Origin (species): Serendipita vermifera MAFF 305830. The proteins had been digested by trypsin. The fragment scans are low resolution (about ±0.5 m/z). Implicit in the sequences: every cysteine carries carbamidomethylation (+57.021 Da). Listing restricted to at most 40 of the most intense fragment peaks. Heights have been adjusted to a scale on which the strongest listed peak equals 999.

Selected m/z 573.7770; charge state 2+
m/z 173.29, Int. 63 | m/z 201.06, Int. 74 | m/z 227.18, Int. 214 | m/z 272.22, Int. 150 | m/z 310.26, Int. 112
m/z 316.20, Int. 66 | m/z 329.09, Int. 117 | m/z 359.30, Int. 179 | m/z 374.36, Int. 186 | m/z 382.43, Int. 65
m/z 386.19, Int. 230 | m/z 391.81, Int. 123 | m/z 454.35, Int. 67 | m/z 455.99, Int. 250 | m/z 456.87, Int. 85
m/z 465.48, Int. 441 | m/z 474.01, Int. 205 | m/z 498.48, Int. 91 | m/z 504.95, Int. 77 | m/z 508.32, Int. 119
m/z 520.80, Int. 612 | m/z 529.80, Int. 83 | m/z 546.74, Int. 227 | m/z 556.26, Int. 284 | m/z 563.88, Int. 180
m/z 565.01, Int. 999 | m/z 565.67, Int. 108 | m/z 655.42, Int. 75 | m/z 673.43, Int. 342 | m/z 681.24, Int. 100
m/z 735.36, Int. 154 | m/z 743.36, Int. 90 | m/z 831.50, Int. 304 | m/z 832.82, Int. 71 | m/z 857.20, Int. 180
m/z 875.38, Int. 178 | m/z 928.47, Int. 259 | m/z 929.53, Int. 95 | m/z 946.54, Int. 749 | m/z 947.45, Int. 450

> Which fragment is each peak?
272.22 y(2), 386.19 y(3), 673.43 y(6), 831.50 y(8), 946.54 y(9), 201.06 b(2), 316.20 b(3), 875.38 b(9), 655.42 y(6)-H2O, 928.47 y(9)-H2O, 743.36 b(8)-H2O, 173.29 a(2), 474.01 y(9)++ or b(5), 565.01 parent-H2O++, 929.53 y(9)-H2O isotope, 947.45 y(9) isotope

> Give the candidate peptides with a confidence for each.
TVDGTDTANPR
Reliability: confident

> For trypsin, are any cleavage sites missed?
It has none.

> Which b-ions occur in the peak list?
b2, b3 and b9.

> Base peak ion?
That peak, m/z 565.01, is parent-H2O++: the whole peptide after loss of water.

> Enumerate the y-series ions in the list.
y2, y3, y6, y8 and y9.